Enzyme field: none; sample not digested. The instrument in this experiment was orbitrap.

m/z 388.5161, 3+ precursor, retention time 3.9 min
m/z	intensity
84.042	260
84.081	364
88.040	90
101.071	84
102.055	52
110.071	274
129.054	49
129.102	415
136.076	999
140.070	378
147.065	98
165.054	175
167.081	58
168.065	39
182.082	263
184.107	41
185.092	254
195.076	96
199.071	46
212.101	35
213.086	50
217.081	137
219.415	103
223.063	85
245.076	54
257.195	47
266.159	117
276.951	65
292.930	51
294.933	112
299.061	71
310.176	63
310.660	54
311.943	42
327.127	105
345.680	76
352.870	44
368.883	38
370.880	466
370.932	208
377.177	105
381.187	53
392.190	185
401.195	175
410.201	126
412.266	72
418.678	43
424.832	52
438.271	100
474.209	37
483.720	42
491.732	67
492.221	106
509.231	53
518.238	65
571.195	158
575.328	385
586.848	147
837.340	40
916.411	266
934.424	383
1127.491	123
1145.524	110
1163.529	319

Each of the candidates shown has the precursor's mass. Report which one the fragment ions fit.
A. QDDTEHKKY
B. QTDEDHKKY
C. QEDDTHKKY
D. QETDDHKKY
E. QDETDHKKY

QTDEDHKKY, labeled B. Series b and y, matched ions: 6 for A, 9 for B, 6 for C, 7 for D and 7 for E.

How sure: firm
Annotation: 84.081: immonium K-NH3 | 88.040: immonium D | 101.071: a1 | 102.055: immonium E | 110.071: immonium H | 136.076: immonium Y | 182.082: y1 | 199.071: TD-H2O internal | 212.101: b2-H2O | 213.086: b2-NH3 | 217.081: TD internal | 245.076: DE internal | 257.195: KK internal | 266.159: HK internal | 310.176: y2 | 327.127: b3-H2O | 345.680: y5²⁺ | 381.187: DHK internal | 401.195: y6-H2O²⁺ | 410.201: y6²⁺ | 418.678: b7-H2O²⁺ | 438.271: y3 | 491.732: b8²⁺ | 509.231: y8-H2O²⁺ | 518.238: y8²⁺ | 571.195: b5-H2O | 575.328: y4 | 837.340: b7-NH3 | 916.411: y7-H2O | 934.424: y7 | 1163.529: p